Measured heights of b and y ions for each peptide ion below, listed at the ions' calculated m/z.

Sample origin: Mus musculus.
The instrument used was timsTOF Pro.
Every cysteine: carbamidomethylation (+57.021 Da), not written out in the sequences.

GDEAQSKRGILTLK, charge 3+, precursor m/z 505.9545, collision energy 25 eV
302.098/37(b3) 361.245/53(y3) 373.135/21(b4) 436.715/33(b8²⁺) 474.329/37(y4)
508.335/38(y9²⁺) 521.767/27(b10²⁺) 572.364/56(y10²⁺) 578.309/41(b11²⁺) 607.883/100(y11²⁺)
628.833/50(b12²⁺) 644.434/25(y6) 672.404/74(y12²⁺) 685.375/19(b13²⁺) 729.917/40(y13²⁺)
928.630/36(y8)

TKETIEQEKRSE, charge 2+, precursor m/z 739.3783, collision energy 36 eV
359.193/59(b3) 391.194/57(y3) 460.240/39(b4) 519.289/40(y4) 573.324/42(b5)
648.331/34(y5) 702.367/41(b6) 776.390/70(y6) 830.425/15(b7) 905.432/100(y7)
959.468/27(b8) 1018.516/25(y8) 1087.563/11(b9)

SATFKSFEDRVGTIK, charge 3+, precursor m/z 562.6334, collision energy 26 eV
394.735/41(y7²⁺) 576.306/100(y10²⁺) 622.320/33(b6) 640.354/60(y11²⁺) 663.328/44(b12²⁺)
673.436/14(y6) 713.852/38(b13²⁺) 713.888/46(y12²⁺) 764.412/53(y13²⁺) 770.394/40(b14²⁺)
917.505/19(y8)

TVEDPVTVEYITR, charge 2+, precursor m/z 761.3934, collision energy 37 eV
330.166/40(b3) 389.251/88(y3) 445.193/100(b4) 542.246/24(b5) 552.314/93(y4)
641.314/64(b6) 681.357/45(y5) 742.362/81(b7) 780.425/70(y6) 841.430/42(b8)
881.473/44(y7) 970.473/48(b9) 980.541/49(y8) 1077.594/58(y9)

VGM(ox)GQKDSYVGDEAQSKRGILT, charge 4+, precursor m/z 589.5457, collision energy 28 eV
304.133/29(b3) 410.187/72(b8²⁺) 487.293/36(y9²⁺) 489.213/28(b5) 491.719/36(b9²⁺)
541.253/68(b10²⁺) 551.814/47(y10²⁺) 559.356/62(y5) 609.328/41(y11²⁺) 637.839/100(y12²⁺)
687.373/79(y13²⁺) 687.451/21(y6) 691.798/35(b13²⁺) 732.334/16(b7) 768.904/47(y14²⁺)
774.483/16(y7) 812.420/33(y15²⁺) 819.367/32(b8) 869.934/31(y16²⁺) 902.542/38(y8)
933.981/44(y17²⁺) 973.579/20(y9) 982.430/29(b9)

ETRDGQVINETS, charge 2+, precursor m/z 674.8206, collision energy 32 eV
336.140/27(y3) 450.183/32(y4) 502.226/33(b4) 559.247/21(b5) 563.267/4(y5)
687.306/32(b6) 786.374/100(b7) 847.416/10(y8) 899.458/47(b8) 1013.501/6(b9)

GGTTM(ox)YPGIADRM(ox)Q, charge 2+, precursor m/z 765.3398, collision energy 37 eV
317.146/32(b4) 450.213/32(y3) 464.181/48(b5) 565.240/43(y4) 627.244/50(b6)
636.277/47(y5) 724.297/49(b7) 749.361/37(y6) 781.319/26(b8) 806.383/29(y7)
894.403/28(b9) 903.435/100(y8) 965.440/26(b10) 1066.499/45(y9) 1080.467/13(b11)

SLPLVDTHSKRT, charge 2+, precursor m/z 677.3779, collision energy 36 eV
298.176/44(b3) 404.262/52(y3) 411.260/69(b4) 491.294/24(y4) 510.329/22(b5)
628.353/100(y5) 726.403/32(b7) 729.400/82(y6) 844.427/91(y7) 943.496/91(y8)
1056.580/54(y9) 1078.589/49(b10)

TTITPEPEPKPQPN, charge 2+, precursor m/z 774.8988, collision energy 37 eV
316.187/40(b3) 417.234/100(b4) 455.225/49(y4) 514.287/36(b5) 583.320/36(y5)
643.330/92(b6) 680.373/38(y6) 740.383/35(b7) 809.415/27(y7) 869.425/44(b8)
906.468/37(y8) 1035.510/18(y9) 1094.573/27(b10)

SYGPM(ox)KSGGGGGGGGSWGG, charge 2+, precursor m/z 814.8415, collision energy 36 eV
308.124/51(b3) 319.140/100(y3) 406.172/26(y4) 463.194/41(y5) 520.215/40(y6)
552.212/51(b5) 577.237/35(y7) 634.258/10(y8) 680.307/36(b6) 691.279/25(y9)
748.301/31(y10) 767.339/13(b7) 805.322/32(y11) 824.361/42(b8) 862.344/35(y12)
881.382/26(b9) 938.404/25(b10) 949.376/35(y13) 995.425/14(b11) 1052.447/30(b12)
1077.471/22(y14)

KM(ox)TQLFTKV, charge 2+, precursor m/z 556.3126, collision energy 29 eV
377.185/12(b3) 494.297/74(y4) 607.381/100(y5) 618.328/29(b5) 765.396/74(b6)
836.488/43(y7) 866.444/56(b7) 983.523/80(y8)

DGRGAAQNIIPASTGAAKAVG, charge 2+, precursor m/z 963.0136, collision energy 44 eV
329.157/26(b3) 374.240/49(y4) 528.253/62(b6) 656.311/100(b7) 674.383/33(y8)
761.415/56(y9) 770.354/64(b8) 883.438/61(b9) 929.505/64(y11) 996.522/78(b10)
1042.589/58(y12)

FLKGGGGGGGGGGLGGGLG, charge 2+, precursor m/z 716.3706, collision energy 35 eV
303.166/90(y4) 360.188/73(y5) 389.255/71(b3) 446.276/48(b4) 473.272/61(y6)
503.298/68(b5) 530.293/44(y7) 560.319/65(b6) 587.315/100(y8) 617.341/42(b7)
644.336/11(y9) 674.362/100(b8) 701.358/58(y10) 731.383/29(b9) 758.379/65(y11)
788.405/84(b10) 845.426/11(b11) 902.448/66(b12) 929.444/62(y14) 959.469/25(b13)
1043.486/92(y16) 1072.553/85(b14)

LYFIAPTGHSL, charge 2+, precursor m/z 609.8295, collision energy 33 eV
356.193/65(y3) 413.214/11(y4) 424.223/74(b3) 514.262/32(y5) 611.315/100(y6)
682.352/59(y7) 795.436/44(y8) 806.445/43(b7) 942.504/42(y9)